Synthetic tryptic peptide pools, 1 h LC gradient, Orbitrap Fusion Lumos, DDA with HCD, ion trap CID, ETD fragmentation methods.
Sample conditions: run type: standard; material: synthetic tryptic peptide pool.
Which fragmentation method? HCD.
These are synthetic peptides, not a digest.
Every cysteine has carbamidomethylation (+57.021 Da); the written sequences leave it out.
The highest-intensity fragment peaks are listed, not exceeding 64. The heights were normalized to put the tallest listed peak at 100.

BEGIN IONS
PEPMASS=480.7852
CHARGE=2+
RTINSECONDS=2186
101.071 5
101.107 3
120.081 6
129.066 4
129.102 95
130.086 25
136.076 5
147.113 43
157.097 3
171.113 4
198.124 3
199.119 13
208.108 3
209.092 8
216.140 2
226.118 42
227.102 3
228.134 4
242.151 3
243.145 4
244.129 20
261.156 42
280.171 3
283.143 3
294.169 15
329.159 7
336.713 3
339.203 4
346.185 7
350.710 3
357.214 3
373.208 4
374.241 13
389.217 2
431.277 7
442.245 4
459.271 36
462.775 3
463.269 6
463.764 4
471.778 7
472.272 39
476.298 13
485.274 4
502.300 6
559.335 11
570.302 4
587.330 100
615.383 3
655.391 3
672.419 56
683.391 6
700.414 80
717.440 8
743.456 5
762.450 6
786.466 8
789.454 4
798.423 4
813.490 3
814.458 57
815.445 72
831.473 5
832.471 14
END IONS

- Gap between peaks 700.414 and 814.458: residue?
  The interval measures 114.044 and matches asparagine (N), residue mass 114.043.

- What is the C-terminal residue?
  Lysine, i.e. K.

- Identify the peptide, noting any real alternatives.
  #1 (ac)-RFLQLNK, highly likely

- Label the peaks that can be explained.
  147.113 y1; 261.156 y2; 374.241 y3; 502.300 y4; 615.383 y5; 762.450 y6; 199.119 b1; 346.185 b2; 459.271 b3; 587.330 b4; 294.169 b4²⁺; 700.414 b5; 350.710 b5²⁺; 814.458 b6; 129.102 y1-H2O; 130.086 y1-NH3; 243.145 y2-H2O; 244.129 y2-NH3; 357.214 y3-NH3; 485.274 y4-NH3; 329.159 b2-NH3; 442.245 b3-NH3; 570.302 b4-NH3; 683.391 b5-NH3; 431.277 a3; 559.335 a4; 672.419 a5; 786.466 a6; 471.778 p-H2O²⁺; 472.272 p-NH3²⁺; 228.134 int(LN); 242.151 int(LQ); 389.217 int(FLQ); 101.071 immonium Q; 101.107 immonium K; 120.081 immonium F

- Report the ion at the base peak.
  You are looking at b4 at m/z 587.330, which corresponds to the first 4 residues (RFLQ), charge 1+.

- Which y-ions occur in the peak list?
  y1, y2, y3, y4, y5 and y6.

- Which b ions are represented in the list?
  b1, b2, b3, b4, b5 and b6.

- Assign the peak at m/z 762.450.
  The identity of the m/z 762.450 peak is y6: the last 6 residues (FLQLNK), charge 1+.